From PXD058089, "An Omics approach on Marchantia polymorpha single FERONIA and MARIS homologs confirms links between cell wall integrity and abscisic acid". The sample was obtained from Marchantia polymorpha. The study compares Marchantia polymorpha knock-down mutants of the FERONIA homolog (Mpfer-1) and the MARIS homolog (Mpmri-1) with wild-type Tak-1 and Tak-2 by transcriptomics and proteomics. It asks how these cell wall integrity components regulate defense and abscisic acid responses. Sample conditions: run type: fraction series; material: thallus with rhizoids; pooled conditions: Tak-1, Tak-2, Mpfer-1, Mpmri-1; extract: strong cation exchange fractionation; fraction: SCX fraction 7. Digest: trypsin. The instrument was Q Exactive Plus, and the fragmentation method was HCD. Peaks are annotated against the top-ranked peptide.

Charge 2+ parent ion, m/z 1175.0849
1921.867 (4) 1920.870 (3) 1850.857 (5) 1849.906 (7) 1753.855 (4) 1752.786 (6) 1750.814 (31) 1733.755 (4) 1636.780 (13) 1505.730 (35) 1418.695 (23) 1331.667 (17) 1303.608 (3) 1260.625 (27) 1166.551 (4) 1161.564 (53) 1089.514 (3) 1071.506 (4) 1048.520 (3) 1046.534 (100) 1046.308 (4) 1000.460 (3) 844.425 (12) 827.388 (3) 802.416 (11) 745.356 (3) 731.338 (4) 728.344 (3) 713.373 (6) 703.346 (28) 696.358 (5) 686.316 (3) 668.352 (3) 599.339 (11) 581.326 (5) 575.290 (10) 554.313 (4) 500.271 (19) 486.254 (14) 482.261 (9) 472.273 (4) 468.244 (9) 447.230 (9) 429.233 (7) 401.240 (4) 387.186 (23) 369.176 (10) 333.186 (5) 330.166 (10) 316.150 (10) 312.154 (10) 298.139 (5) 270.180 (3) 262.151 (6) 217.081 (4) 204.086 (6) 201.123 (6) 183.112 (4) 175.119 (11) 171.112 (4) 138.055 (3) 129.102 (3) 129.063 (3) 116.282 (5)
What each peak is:
1046.534	y9
1161.564	y10
1505.730	y14
1750.814	y16
703.346	y6
1260.625	y11
387.186	internal SEVA
1418.695	y13
500.271	b5
1331.667	y12
1636.780	y15
844.425	b8
802.416	y7
175.119	y1
599.339	b6
316.150	internal SEV
575.290	y5
312.154	b3-H2O
330.166	b3
447.230	y4
482.261	b5-H2O
429.233	b4
713.373	b7
201.123	b2
262.151	y2
333.186	y3
581.326	b6-H2O
298.139	internal SEV-H2O
696.358	b7-NH3
1071.506	b11-H2O
1166.551	parent-NH3^2
401.240	a4
183.112	b2-H2O
217.081	internal SE
171.112	internal VA
472.273	a5
270.180	internal VAV
1089.514	b11
1303.608	b13
827.388	b8-NH3
686.316	y6-NH3
Matches:
1. ISEVAVNMSSAVDPFVQQNASR | 99%
PTMs: none | Calculated mass: 2348.1431 Da | Error: +5.2 ppm | Explained intensity: 83% | Bonds covered: 19 of 21 | Measured neutral mass: 2348.155 Da